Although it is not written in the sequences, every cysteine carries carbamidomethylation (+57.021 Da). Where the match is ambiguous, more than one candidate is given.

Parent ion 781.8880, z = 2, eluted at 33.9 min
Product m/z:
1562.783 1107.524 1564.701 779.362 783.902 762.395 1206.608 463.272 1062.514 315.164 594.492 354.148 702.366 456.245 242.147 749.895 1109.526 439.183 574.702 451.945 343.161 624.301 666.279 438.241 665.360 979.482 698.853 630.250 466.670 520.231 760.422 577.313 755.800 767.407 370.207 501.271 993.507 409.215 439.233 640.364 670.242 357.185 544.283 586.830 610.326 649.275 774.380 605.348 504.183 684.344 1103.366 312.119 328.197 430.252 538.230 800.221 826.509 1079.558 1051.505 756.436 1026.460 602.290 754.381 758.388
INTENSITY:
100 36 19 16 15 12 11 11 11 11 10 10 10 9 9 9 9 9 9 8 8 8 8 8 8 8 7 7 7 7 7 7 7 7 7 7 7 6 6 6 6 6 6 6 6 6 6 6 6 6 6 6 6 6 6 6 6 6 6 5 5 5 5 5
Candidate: GALDVGATVINEEM(ox)K
Conf.: 90%
Modified residues: oxidation on M14; Chemical formula: C65H111N17O25S; Theoretical neutral mass: 1561.7658 Da; Precursor mass error: -2.8 ppm; Intensity explained: 35%; Cleavages seen: 6 of 14; Protein: MaeB, NADP-dependent malic enzyme (maeB, Q57DB2); Location: 338-352; Taxon: Brucella abortus
Identified fragments:
- b(3), 242.147
- b(5)-H2O, 438.241
- b(5), 456.245
- y(5), 666.279
- parent-CH4SO^2+, 749.895
- y(6), 779.362
- y(8), 979.482
- y(10), 1107.524
- y(11), 1206.608
- parent, 1562.783

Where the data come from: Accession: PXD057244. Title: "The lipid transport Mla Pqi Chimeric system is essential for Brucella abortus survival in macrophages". The sample comes from Brucella abortus. The proteins underwent trypsin digestion. Spectra were acquired on timsTOF Pro.